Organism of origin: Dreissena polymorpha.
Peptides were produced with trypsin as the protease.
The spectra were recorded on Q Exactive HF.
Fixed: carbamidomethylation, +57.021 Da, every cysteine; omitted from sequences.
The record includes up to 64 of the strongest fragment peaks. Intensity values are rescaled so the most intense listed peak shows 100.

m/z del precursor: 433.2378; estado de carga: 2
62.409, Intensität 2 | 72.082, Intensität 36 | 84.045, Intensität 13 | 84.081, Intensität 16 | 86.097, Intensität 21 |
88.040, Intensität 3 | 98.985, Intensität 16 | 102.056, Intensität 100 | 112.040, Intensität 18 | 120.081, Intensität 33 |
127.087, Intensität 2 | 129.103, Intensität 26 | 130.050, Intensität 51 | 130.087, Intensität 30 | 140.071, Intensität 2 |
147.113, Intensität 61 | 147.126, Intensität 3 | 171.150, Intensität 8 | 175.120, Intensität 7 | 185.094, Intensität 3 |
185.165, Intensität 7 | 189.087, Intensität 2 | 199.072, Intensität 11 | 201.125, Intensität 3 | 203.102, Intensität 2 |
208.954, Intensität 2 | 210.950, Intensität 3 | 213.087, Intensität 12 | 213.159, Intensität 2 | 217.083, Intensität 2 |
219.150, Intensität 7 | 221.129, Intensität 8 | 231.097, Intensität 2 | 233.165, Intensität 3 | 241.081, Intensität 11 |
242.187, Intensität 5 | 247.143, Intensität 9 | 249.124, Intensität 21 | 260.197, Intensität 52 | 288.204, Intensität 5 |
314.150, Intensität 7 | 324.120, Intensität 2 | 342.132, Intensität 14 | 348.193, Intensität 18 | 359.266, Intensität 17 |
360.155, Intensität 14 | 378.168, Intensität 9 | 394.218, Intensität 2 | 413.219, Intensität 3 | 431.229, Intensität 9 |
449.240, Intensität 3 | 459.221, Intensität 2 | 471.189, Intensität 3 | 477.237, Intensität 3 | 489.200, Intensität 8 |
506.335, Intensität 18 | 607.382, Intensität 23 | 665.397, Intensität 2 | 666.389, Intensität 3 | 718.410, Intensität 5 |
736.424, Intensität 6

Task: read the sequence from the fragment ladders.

Charge 2+ and m/z 433.2378 put the neutral mass of the precursor at 864.461 Da.

Start at 19.018 (water plus a proton) and follow the y series from the C-terminus:
y1 147.113: +128.095 = K
y2 260.197: +113.084 = L/I
y3 359.266: +99.069 = V
y4 506.335: +147.069 = F
y5 607.382: +101.047 = T
y6 736.424: +129.042 = E
How far from the last y ion to MH+? 129.04 = a gap consistent with E

Result: <129.04>ETFVLK, incomplete where a mass is shown. L = Leu or Ile.

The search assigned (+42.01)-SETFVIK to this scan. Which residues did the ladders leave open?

129.04: (+42.01)-S, 129.043 by calculation
The whole peptide comes to 864.459 Da, against 864.461 measured.

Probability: 0.99
Annotated peaks: 72.082 immonium V, 84.045 immonium E-H2O, 84.081 immonium K-NH3, 86.097 immonium L/I, 102.056 a1, 120.081 immonium F, 129.103 y1-H2O, 130.050 b1, 130.087 y1-NH3, 147.113 y1, 185.165 internal-VI-CO, 213.159 internal-VI, 219.150 internal-FV-CO, 221.129 internal-TF-CO, 231.097 a2, 241.081 b2-H2O, 242.187 y2-H2O, 247.143 internal-FV, 249.124 internal-TF, 260.197 y2, 342.132 b3-H2O, 348.193 internal-TFV, 359.266 y3, 360.155 internal-ETF-H2O, 378.168 internal-ETF, 477.237 internal-ETFV, 489.200 b4-H2O, 506.335 y4, 607.382 y5, 718.410 y6-H2O, 736.424 y6